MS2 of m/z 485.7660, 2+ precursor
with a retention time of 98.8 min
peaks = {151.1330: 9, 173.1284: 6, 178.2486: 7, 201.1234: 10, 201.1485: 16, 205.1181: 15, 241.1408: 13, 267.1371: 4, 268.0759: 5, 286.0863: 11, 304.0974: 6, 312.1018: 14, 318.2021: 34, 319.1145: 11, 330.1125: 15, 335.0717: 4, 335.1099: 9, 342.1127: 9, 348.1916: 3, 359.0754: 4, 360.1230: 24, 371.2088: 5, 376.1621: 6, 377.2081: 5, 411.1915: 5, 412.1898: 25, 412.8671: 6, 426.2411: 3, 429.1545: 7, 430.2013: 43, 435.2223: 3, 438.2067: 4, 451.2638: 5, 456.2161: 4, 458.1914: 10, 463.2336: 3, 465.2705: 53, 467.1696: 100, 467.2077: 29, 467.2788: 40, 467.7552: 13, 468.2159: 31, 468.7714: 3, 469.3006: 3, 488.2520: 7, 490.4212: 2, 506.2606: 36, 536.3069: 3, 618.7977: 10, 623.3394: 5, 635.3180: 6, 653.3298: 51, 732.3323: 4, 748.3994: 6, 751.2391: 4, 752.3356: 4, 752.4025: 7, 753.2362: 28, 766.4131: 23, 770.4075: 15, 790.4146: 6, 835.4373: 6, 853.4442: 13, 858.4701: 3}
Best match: SIFSAFLSV, probability 99%
Molecular formula: C47H71N9O13
Theoretical neutral mass: 969.5171 Da
Precursor mass error: +0.3 ppm
Matched intensity: 35%
Species: Homo sapiens
Stretches of unproven order: S1-I2
Fragment assignments: 173.1284 a2; 201.1234 b2; 205.1181 y2; 318.2021 y3; 348.1916 b3; 435.2223 b4; 465.2705 y4; 488.2520 b5-H2O; 506.2606 b5; 536.3069 y5; 623.3394 y6; 635.3180 b6-H2O; 653.3298 b6; 748.3994 b7-H2O; 752.4025 y7-H2O; 766.4131 b7; 770.4075 y7; 835.4373 b8-H2O; 853.4442 b8

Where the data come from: Source organism: Homo sapiens. Recorded for this sample: material: CD34-enriched hematopoietic progenitor cells from mobilized blood; clinical group: benign (no hematological malignancy); extract: HLA class I peptides (W6/32 immunoaffinity); method: nano-LC-MS/MS, Orbitrap Fusion Lumos, CID, positive. Protease: none. Peptide fragmentation: CID.